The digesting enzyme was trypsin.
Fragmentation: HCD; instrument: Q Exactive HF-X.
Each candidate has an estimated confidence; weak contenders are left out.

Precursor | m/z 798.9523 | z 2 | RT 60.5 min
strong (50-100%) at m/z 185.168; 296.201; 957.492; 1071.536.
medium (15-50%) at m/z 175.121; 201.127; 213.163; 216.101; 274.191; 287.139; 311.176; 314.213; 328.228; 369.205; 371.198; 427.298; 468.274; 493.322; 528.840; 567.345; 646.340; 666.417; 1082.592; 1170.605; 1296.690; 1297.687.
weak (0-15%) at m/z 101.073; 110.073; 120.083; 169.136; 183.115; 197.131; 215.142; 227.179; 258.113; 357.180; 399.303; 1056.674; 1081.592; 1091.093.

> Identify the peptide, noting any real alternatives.
1. VTLLVNPVDAWDVR, probability 0.99

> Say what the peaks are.
ion	m/z
internal LV-28	185.168
y8	957.492
y9	1071.536
b3-18	296.201
internal LV	213.163
y10	1170.605
b4	427.298
y2	274.191
internal VNP	311.176
b3	314.213
y1	175.121
y5	646.340
b2	201.127
internal TLL	328.228
a4	399.303
internal LL	227.179
internal PV	197.131
internal PV-28	169.136
internal TL	215.142
b2-18	183.115

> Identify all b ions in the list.
b2, b3 and b4.

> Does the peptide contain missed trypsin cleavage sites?
The peptide contains none.

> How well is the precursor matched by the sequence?
From the calculated m/z, 798.9408, an error of +14.3 ppm follows.